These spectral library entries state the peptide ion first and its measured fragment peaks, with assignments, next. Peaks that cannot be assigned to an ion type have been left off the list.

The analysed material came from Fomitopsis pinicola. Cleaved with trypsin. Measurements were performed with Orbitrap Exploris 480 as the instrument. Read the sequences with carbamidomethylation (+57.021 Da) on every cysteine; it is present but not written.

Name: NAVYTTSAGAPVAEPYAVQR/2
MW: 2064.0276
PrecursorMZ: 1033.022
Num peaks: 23
136.076 5 Imm-Y
158.092 6 a2
175.119 5 y1
186.087 18 b2
257.160 4 a3
267.147 4 b3-H2O
285.155 42 b3
287.135 3 SAGA internal
303.177 7 y2
448.217 4 b4
473.282 3 y4
716.369 3 y6-NH3
733.397 35 y6
790.370 3 b8-H2O
862.444 6 y7
933.476 11 y8
1129.599 100 y10
1200.631 14 y11
1257.660 53 y12
1328.698 22 y13
1415.729 24 y14
1516.783 18 y15
1617.843 16 y16
Probability: 99%

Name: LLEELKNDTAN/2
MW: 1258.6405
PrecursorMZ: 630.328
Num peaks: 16
133.061 77 y1
187.072 15 y2-NH3
199.181 100 a2
204.099 20 y2
215.139 11 LE-CO internal
227.176 42 b2
243.136 8 LE internal
372.176 24 LEE internal
485.254 13 b4
645.287 11 y6-NH3
662.317 15 y6
775.393 19 y7
887.418 10 y8-NH3
904.433 17 y8
1016.456 14 y9-NH3
1033.481 23 y9
Probability: 99%

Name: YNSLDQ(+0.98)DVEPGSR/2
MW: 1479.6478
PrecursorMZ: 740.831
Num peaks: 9
136.076 80 Imm-Y
365.146 31 b3
416.225 100 y4
545.266 34 y5
644.334 42 y6
759.370 28 y7
888.402 26 y8
1003.430 83 y9
1203.548 64 y11
Probability: 99%

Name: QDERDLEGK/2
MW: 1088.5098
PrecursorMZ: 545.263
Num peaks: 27
129.102 65 y1-H2O
130.086 28 y1-NH3
147.113 39 y1
186.124 21 y2-H2O
187.108 11 y2-NH3
204.134 100 y2
226.082 6 b2-H2O
315.167 10 y3-H2O
333.174 7 y3
401.180 6 DER internal
423.720 23 y7++
446.262 6 y4
472.211 10 b8++
512.212 5 b4-NH3
514.263 7 ERDL internal
536.258 33 prec-H2O++
536.750 43 prec-NH3++
627.240 18 b5-NH3
740.320 14 b6-NH3
757.352 12 b6
846.427 9 y7
858.396 14 a7
868.378 6 b7-H2O
869.371 24 b7-NH3
886.391 32 b7
926.389 13 b8-NH3
943.414 15 b8
Probability: 99%

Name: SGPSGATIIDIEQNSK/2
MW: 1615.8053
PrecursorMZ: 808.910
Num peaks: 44
129.102 6 y1-H2O
145.062 8 b2
155.083 6 GP internal
157.097 26 PS-CO internal
167.082 9 PS-H2O internal
185.093 25 PS internal
224.103 20 b3-H2O
234.146 12 y2
242.114 27 b3
258.111 6 EQ internal
299.136 8 GPSG internal
311.135 20 b4-H2O
313.151 19 PSGA internal
329.146 10 b4
348.188 21 y3
368.157 20 b5-H2O
414.201 10 PSGAT internal
439.196 34 b6-H2O
457.206 15 b6
458.230 5 y4-H2O
459.220 20 y4-NH3
476.248 30 y4
527.287 6 PSGATI internal
540.242 21 b7-H2O
558.252 10 b7
587.284 6 y5-H2O
588.272 7 y5-NH3
605.289 45 y5
653.326 19 b8-H2O
671.330 8 b8
718.376 36 y6
728.377 8 y14-NH3++
736.885 18 y14++
816.387 7 y7-NH3
833.401 67 y7
929.463 8 y8-NH3
946.486 100 y8
1059.562 48 y9
1143.585 8 y10-NH3
1160.617 77 y10
1231.670 23 y11
1288.673 36 y12
1357.708 11 y13-H2O
1375.704 16 y13
Probability: 99%